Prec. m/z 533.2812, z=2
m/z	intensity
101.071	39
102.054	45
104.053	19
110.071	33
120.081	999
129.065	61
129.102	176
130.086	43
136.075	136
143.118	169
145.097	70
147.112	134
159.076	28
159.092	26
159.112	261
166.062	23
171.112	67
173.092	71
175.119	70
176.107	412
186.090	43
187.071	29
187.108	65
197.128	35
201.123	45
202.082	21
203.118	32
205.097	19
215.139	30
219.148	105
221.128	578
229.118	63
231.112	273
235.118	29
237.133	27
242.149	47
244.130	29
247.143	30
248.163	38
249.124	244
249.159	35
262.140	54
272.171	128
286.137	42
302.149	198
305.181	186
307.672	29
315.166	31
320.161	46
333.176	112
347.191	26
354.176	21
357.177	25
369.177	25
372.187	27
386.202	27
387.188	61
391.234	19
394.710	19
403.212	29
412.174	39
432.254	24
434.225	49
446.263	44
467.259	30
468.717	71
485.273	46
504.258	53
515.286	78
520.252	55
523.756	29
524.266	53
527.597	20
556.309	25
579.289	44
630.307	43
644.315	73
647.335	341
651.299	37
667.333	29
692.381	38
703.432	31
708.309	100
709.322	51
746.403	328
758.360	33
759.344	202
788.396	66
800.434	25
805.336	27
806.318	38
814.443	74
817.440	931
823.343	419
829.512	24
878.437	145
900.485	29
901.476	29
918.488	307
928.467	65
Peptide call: FTAVNSLADK
Conf.: very high
Close rivals: none found
Modifications: none | Chemical formula: C47H76N12O16 | Calculated monoisotopic mass: 1064.5502 Da | Intensity explained: 57% | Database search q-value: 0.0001 | Neutral mass: 1064.548 Da
Fragment assignments: 120.081 (immonium F), 129.102 (y1-H2O), 130.086 (y1-NH3), 143.118 (int AV-CO), 145.097 (int TA-CO), 147.112 (y1), 159.076 (int AD-CO), 171.112 (int AV), 173.092 (int TA), 187.071 (int AD), 201.123 (int SL), 202.082 (int NS), 221.128 (a2), 231.112 (b2-H2O), 244.130 (y2-H2O), 249.124 (b2), 262.140 (y2), 302.149 (b3-H2O), 315.166 (y3-H2O), 320.161 (b3), 333.176 (y3), 372.187 (int AVNS), 386.202 (int TAVN), 387.188 (int SLAD), 446.263 (y4), 515.286 (y5-H2O), 630.307 (y6-NH3), 647.335 (y6), 746.403 (y7), 817.440 (y8), 900.485 (y9-H2O), 918.488 (y9)

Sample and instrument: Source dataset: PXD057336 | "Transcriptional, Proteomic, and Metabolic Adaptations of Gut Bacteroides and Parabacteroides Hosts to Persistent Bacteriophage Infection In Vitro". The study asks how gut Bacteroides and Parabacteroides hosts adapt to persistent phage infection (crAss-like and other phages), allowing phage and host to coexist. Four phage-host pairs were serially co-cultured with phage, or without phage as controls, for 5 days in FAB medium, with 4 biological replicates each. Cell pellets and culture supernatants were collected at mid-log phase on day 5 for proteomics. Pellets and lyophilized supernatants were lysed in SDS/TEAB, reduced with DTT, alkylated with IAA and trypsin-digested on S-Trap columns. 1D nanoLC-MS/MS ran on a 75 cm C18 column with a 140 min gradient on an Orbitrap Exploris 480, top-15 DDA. Cleaved with trypsin. Acquired on Orbitrap Exploris 480 with HCD.